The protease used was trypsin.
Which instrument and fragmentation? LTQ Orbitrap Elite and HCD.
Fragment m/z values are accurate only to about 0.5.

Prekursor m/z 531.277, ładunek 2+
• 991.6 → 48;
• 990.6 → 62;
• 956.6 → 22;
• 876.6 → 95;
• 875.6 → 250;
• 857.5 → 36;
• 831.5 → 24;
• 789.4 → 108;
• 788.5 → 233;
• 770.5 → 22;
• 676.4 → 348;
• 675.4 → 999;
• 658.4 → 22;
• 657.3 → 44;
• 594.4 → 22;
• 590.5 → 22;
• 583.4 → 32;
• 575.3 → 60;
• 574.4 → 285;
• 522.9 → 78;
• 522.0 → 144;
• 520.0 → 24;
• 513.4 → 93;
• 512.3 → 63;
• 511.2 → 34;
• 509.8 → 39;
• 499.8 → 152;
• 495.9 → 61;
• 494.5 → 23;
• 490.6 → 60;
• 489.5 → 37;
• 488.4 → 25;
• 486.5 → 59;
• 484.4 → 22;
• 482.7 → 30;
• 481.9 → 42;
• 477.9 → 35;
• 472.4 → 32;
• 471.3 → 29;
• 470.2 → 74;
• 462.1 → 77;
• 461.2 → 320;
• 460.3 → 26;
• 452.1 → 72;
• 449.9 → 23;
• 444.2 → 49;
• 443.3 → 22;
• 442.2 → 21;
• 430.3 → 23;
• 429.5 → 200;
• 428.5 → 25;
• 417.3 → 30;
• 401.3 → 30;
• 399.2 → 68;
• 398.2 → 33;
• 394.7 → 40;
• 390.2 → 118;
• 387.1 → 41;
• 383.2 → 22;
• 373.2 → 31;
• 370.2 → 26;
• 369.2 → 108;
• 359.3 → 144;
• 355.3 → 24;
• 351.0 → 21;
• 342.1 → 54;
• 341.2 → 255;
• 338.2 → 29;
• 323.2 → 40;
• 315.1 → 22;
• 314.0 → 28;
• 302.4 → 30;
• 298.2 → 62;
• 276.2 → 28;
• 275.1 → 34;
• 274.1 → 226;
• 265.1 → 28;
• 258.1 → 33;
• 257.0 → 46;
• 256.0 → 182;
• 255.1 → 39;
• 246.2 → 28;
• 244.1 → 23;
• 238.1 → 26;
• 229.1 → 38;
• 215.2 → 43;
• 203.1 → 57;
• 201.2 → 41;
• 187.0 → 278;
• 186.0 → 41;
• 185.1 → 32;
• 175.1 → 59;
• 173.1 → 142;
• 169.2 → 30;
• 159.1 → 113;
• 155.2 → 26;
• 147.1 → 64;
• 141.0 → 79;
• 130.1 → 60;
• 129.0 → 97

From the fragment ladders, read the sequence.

The 2+ precursor at m/z 531.277 corresponds to a neutral mass of 1060.539 Da.

y ions in order from the C-terminus, measured from water plus a proton (19.018):
y1 147.1: +128.1 = K/Q
y2 276.2: +129.1 = E
y3 390.2: +114.0 = N
y4 461.2: +71.0 = A
y5 574.4: +113.2 = L/I
y6 675.4: +101.0 = T
y7 788.5: +113.1 = L/I
y8 875.6: +87.1 = S
y9 990.6: +115.0 = D
From the end of the y ladder to the whole peptide (MH+): 70.9 = A

Starting from a proton (1.007), the b series reads from the N-terminus:
b? 187.0: +186.0 = a gap, perhaps W, or A + D, or E + G, or S + V
b? 274.1: +87.1 = S
b? 387.1: +113.0 = L/I

The matched peptide is ADSITIANEK, calculated mass 1060.540 Da. The steps do not tell L from I or K from Q, so the letters chosen there are not shown by the ladders.

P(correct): 99%
What each peak is: 675.4 y6; 676.4 y6 isotope; 461.2 y4; 574.4 y5; 187.0 b2; 875.6 y8; 788.5 y7; 274.1 b3; 429.5 y8-H2O^2; 256.0 b3-H2O; 359.3 a4; 390.2 y3; 159.1 a2; 789.4 y7 isotope; 369.2 b4-H2O; 129.0 y1-H2O; 876.6 y8 isotope; 462.1 y4 isotope; 147.1 y1; 990.6 y9; 575.3 y5 isotope; 444.2 y4-NH3; 991.6 y9 isotope; 387.1 b4; 857.5 y8-H2O; 583.4 b6-H2O; 373.2 y3-NH3; 246.2 a3; 276.2 y2; 370.2 b4-H2O isotope; 770.5 y7-H2O